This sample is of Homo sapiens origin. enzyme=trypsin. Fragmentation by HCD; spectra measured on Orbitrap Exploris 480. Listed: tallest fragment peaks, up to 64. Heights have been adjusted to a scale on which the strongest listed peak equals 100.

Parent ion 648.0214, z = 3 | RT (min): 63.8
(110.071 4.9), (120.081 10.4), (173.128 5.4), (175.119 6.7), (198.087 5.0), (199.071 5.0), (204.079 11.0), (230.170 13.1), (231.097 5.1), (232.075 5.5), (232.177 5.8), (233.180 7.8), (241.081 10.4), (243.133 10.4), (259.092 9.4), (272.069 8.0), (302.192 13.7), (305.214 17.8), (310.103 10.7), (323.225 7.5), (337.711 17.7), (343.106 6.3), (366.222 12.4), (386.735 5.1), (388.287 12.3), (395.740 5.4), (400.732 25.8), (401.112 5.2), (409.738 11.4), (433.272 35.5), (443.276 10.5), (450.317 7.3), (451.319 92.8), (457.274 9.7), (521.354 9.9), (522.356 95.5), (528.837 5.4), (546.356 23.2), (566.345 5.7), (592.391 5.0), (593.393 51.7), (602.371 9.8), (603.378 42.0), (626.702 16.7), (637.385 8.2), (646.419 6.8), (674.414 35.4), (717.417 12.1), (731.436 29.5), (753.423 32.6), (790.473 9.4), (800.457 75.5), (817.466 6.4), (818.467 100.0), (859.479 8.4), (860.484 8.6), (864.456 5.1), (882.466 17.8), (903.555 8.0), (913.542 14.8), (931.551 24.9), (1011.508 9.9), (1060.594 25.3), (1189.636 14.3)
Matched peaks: 451.32: y1, 522.36: y2, 593.39: y3, 753.42: y4, 882.47: y5, 1011.51: y6, 433.27: b1, 546.36: b2, 603.38: b3, 674.41: b4, 731.44: b5, 818.47: b6, 931.55: b7, 1060.59: b8, 1189.64: b9, 864.46: y5-H2O, 800.46: b6-H2O, 913.54: b7-H2O, 646.42: a4, 790.47: a6, 903.56: a7, 204.08: internal C[+57.0215]A-CO, 231.10: internal EE-CO, 232.08: internal C[+57.0215]A, 241.08: internal EE-H2O, 243.13: internal IE, 259.09: internal EE, 305.21: whole tag
Proposed peptide: [+304.2071]-QLGAGSIEEC[+57.0215]AAK[+304.2071] (0.99)
Elemental formula: C70[13C]14H142N18[15N]4O27S | Bonds covered: 12 of 12 | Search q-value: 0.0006 | Residues the ladder does not order: none